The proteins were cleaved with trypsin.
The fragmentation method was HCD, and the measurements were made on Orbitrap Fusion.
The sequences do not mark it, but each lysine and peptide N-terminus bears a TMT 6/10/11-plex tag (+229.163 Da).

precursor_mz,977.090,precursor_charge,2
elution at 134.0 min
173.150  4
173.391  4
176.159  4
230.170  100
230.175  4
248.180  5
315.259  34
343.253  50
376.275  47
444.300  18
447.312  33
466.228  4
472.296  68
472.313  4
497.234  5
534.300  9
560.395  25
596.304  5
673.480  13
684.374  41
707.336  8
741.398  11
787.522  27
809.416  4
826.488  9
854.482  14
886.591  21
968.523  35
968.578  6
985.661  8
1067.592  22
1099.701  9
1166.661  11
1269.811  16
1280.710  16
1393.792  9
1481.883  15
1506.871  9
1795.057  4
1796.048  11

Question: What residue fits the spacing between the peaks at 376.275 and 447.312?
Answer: Spacing 71.037 -> alanine (A), residue mass 71.037.

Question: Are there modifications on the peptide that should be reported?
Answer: No modifications to list.

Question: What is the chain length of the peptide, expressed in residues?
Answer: It has 14 residues.

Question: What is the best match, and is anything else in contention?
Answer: IEPDGLNVVNLLAK
Estimated confidence: 99%
Other possibilities: nothing close

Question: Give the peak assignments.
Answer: 230.170 (cleaved tag), 315.259 (a(1)), 343.253 (b(1)), 376.275 (y(1)), 444.300 (a(2)), 447.312 (y(2)), 472.296 (b(2)), 497.234 (internal PDGLN), 560.395 (y(3)), 596.304 (internal PDGLNV), 673.480 (y(4)), 684.374 (b(4)), 741.398 (b(5)), 787.522 (y(5)), 826.488 (a(6)), 854.482 (b(6)), 886.591 (y(6)), 968.523 (b(7)), 968.578 (prec-NH3^2+), 985.661 (y(7)), 1067.592 (b(8)), 1099.701 (y(8)), 1166.661 (b(9)), 1269.811 (y(10)), 1280.710 (b(10)), 1393.792 (b(11)), 1481.883 (y(12)), 1506.871 (b(12))

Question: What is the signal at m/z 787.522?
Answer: The signal at m/z 787.522 is annotated y(5): the last 5 residues (NLLAK), charge 1+.

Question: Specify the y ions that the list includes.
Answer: y1, y2, y3, y4, y5, y6, y7, y8, y10 and y12.

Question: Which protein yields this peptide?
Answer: Protein tudor (tud, P25823), residues 743 to 756.